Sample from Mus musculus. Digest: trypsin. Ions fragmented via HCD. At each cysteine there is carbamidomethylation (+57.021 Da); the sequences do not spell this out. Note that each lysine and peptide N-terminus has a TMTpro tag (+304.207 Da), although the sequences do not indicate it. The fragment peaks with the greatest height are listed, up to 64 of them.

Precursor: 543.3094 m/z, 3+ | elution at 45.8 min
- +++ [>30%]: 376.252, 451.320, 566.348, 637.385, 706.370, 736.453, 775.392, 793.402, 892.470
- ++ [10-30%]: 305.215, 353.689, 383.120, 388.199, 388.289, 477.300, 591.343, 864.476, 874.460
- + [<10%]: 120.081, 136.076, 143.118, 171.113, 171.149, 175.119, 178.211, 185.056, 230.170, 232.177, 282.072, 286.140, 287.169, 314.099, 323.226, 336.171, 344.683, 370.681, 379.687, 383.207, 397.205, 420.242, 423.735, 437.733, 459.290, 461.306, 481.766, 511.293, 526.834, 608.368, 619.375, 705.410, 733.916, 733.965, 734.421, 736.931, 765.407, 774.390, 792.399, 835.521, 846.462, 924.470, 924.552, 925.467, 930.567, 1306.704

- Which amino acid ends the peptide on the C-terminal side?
  Lysine (K).

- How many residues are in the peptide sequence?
  10 residues.

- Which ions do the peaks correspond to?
  y1 +K (451.320), y2 +D (566.348), y3 +A (637.385), y4 +V (736.453), y5 +V (835.521), b1 +A (376.252), b2 +T (477.300), b3 +N (591.343), b4 +D (706.370), b5 +S (793.402), b6 +V (892.470), y3-H2O (619.375), b2-H2O (459.290), b5-H2O (775.392), b6-H2O (874.460), a5 (765.407), a6 (864.476), internal-VA-CO (143.118), internal-VA (171.113), internal-VAD (286.140), intact tag (305.215)

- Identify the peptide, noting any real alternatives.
  ATNDSVVADK
Assignment confidence: very high, 99%